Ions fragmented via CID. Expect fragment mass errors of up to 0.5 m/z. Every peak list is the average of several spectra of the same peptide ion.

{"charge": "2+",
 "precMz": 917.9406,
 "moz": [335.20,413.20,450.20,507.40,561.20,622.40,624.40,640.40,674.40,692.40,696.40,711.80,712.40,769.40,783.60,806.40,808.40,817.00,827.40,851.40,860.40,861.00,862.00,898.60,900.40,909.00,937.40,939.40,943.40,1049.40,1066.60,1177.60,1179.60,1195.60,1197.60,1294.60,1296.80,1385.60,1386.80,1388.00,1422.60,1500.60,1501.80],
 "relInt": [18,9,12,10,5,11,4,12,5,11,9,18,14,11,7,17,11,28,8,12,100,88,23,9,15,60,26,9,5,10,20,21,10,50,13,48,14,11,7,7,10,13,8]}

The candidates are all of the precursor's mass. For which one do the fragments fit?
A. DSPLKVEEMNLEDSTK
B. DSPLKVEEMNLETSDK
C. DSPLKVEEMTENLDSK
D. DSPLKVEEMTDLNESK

A fits best.

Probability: 99%
Marked peaks: y3 (335.20), y4 (450.20), y6 (692.40), y7 (806.40), y8 (937.40), y9 (1066.60), y10 (1195.60), y11 (1294.60), y12 (1422.60), y12^2 (711.80), y14^2 (817.00), y15^2 (860.40), b4 (413.20), b6 (640.40), b7 (769.40), b8 (898.60), b12 (1385.60), b13 (1500.60), y5-18 (561.20), y6-18 (674.40), y9-17 (1049.40), y10-18 (1177.60), y15-18^2 (851.40), b6-18 (622.40), precursor-18^2 (909.00)